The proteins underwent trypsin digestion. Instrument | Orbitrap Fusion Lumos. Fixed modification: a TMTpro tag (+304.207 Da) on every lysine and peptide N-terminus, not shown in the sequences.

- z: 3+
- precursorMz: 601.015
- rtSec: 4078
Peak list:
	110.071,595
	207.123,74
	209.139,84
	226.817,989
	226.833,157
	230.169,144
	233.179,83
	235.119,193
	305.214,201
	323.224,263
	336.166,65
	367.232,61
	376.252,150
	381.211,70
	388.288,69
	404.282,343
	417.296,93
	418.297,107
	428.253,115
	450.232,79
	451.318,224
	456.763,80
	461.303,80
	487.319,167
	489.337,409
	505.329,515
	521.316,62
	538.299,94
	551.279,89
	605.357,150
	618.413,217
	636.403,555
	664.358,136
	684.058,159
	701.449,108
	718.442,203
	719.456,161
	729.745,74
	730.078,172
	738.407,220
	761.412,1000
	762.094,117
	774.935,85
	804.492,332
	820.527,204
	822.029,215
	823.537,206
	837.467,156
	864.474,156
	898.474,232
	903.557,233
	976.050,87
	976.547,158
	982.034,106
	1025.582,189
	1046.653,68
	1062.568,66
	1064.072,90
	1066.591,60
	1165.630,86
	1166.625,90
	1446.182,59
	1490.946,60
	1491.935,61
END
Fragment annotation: H immonium = 110.071, tag ion = 305.214, b1 = 376.252, y7++ = 381.211, y4 = 450.232, b2 = 489.337, y5 = 551.279, b3 = 636.403, y6 = 664.358, y7 = 761.412, b5 = 804.492, y8 = 898.474, b6 = 903.557, y11 = 1165.630, y11 iso1 = 1166.625
Assignment: AIFPAVHPLTSTSR
Match confidence: 99%
Chemical formula: C76[13C]7H134N20[15N]2O22
Monoisotopic mass: 1800.0219 Da
Intensity explained: 36%
Source protein: ATP synthase subunit beta (atpD, Q6MGM7)
Taxon: Bdellovibrio bacteriovorus
Cleavage: one end was not made by the enzyme